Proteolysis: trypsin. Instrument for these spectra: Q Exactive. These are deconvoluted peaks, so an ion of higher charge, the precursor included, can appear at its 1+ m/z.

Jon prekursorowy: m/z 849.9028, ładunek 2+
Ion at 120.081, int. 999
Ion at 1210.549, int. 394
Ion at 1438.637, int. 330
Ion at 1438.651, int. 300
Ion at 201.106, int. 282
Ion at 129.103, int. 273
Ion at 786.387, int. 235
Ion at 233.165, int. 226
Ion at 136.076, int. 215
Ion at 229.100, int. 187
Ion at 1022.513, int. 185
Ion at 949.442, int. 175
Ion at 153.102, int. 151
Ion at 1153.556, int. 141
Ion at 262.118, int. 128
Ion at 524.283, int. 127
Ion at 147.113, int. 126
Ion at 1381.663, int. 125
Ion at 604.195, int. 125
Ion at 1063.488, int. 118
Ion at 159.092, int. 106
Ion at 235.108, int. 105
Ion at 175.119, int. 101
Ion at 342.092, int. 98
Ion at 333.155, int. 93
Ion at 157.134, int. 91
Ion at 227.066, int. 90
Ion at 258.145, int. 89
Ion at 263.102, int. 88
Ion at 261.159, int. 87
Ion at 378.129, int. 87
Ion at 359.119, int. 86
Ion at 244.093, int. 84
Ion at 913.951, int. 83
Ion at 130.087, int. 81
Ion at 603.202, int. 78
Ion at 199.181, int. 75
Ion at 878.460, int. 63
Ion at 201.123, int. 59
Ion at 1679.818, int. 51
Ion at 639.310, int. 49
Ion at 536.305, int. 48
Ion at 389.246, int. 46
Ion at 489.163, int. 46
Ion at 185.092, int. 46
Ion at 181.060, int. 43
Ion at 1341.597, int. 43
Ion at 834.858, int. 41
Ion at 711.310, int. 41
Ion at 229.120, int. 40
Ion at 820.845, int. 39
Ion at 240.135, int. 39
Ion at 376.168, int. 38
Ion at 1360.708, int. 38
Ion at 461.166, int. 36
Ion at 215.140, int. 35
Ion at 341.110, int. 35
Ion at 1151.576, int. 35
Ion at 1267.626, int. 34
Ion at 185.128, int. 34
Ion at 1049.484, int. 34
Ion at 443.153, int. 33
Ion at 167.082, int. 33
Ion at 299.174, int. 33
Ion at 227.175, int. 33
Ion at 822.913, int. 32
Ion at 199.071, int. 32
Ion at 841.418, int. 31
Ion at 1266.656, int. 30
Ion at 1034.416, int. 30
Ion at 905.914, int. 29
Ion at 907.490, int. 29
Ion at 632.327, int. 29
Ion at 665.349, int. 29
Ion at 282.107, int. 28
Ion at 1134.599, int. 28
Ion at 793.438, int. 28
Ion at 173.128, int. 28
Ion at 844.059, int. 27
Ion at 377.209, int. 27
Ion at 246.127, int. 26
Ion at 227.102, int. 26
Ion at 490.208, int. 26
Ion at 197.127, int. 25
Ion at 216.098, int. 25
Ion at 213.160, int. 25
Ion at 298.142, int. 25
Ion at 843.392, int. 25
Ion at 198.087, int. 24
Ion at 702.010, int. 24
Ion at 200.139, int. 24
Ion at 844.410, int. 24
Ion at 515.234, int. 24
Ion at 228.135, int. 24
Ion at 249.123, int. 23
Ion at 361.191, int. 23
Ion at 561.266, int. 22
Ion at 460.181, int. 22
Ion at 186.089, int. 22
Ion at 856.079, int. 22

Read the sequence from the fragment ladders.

Precursor m/z = 849.9028, charge = 2+, neutral mass = 1697.791 Da.

y series, read from the C-terminus, starting from water plus a proton (19.018):
y1 175.119: +156.101 = R
y3 377.209: +202.090 = a gap that may be A + M, or T + T (this step gives no order)
y4 524.283: +147.074 = F
y5 639.310: +115.027 = D
y6 786.387: +147.077 = F
y7 949.442: +163.055 = Y
y8 1063.488: +114.046 = N
y9 1210.549: +147.061 = F
y10 1341.597: +131.048 = M
y11 1438.651: +97.054 = P
Delta (MH+ - last y): 260.15 = a gap that may be F + L/I (this step gives no order)

So far the sequence reads [260.15]PMFNYFDF[202.090]R, with masses in place of the unread parts.

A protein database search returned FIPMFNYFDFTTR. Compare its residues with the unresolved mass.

260.15 = FI (calculated 260.152)
202.090 = TT (calculated 202.095)
The peptide's calculated mass is 1697.791 Da.

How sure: near certain
What each peak is: 175.12 is y(1) | 377.21 is y(3) | 524.28 is y(4) | 639.31 is y(5) | 786.39 is y(6) | 949.44 is y(7) | 1063.49 is y(8) | 1210.55 is y(9) | 1341.60 is y(10) | 1438.65 is y(11) | 261.16 is b(2) | 711.31 is y(11)-NH3++ | 233.17 is a(2) | 376.17 is PMF internal | 490.21 is PMFN internal | 120.08 is imm. F | 136.08 is imm. Y